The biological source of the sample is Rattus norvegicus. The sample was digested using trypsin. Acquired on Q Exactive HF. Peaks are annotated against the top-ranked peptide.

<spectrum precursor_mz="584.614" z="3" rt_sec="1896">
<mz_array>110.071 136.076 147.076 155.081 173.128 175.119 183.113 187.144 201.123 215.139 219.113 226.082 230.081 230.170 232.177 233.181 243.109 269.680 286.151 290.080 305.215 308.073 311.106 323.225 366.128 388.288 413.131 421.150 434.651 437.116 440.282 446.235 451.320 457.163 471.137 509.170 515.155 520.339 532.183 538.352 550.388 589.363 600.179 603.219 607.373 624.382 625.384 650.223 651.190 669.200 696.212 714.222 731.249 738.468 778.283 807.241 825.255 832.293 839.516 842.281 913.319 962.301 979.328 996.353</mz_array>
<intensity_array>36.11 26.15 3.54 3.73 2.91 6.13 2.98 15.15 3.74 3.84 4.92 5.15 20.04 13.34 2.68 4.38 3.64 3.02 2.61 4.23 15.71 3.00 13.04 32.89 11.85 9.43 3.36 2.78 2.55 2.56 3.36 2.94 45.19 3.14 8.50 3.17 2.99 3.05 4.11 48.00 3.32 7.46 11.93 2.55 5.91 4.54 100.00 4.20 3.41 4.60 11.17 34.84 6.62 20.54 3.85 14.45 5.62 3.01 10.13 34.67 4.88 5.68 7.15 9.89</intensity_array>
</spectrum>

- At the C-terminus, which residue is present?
  That is lysine (K).

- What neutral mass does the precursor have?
  1750.820 Da, where the mass equals 3 times (m/z − 1.00728).

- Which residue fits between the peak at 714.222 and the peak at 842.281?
  The observed gap, 128.059, agrees with the residue mass of glutamine (Q), 128.059.

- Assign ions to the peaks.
  136.076 → Y immonium
173.128 → internal IS-CO
183.113 → internal IS-H2O
187.144 → internal TI-CO
201.123 → internal IS
215.139 → internal TI
243.109 → internal NQ
269.680 → y2++
290.080 → internal C[+57.0215]E
305.215 → cleaved tag
308.073 → internal M[+15.9949]C[+57.0215]
311.106 → b2
437.116 → internal M[+15.9949]C[+57.0215]E
451.320 → y1
471.137 → b3
520.339 → y2-H2O
532.183 → internal C[+57.0215]ENQ
538.352 → y2
600.179 → b4
607.373 → y3-H2O
625.384 → y3
650.223 → b5-CH4SO
696.212 → b5-H2O
714.222 → b5
738.468 → y4
778.283 → b6-CH4SO
825.255 → b6-NH3
839.516 → y5
842.281 → b6
913.319 → b7
996.353 → b8-H2O

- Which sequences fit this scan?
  {"YM[+15.9949]C[+57.0215]ENQATISSK[+304.2071]": "secure"}

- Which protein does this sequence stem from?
  Albumin (Alb, P02770), residues 287 to 298.

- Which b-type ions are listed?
  b2, b3, b4, b5, b6 and b7.

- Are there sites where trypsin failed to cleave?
  No.